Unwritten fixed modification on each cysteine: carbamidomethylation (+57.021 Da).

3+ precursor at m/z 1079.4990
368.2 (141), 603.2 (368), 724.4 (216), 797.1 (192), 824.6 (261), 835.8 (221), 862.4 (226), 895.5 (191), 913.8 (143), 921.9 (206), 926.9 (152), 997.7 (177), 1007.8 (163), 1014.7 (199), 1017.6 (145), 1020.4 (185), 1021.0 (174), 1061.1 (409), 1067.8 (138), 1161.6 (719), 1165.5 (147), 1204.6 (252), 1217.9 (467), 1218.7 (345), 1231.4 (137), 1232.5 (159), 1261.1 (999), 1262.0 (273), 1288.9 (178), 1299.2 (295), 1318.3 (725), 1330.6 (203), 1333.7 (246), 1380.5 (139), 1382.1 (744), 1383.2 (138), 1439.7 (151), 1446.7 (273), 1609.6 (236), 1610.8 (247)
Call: CPTDELSLSNCAVVNEKDYQSGQHVMVR
Reliability: strong, 90%
Elemental formula: C133H214N40O48S3
Theoretical neutral mass: 3235.4696 Da
Precursor mass error: +1.7 ppm
Share of listed intensity explained: 33%
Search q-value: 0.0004
Source protein: Vesicle-fusing ATPase (Nsf, Q9QUL6)
Species: Rattus norvegicus
Measured neutral mass: 3235.475 Da
Interpreted peaks:
1204.6 → y10+
1217.9 → y21++
1261.1 → y22++
1382.1 → y24++
921.9 → y24+++
1439.7 → y25++
603.2 → b5+
1330.6 → b12-H2O+
724.4 → y12++ or b13++

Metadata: The sample was prepared from Rattus norvegicus. Sample details: strain: Brown Norway; material: retina; health: ocular hypertension; treatment: hypertonic saline episcleral vein injection; time: 3 weeks after ocular hypertension. Protease: trypsin. MS used: LTQ Orbitrap Velos. The fragment scans are low resolution (about ±0.5 m/z).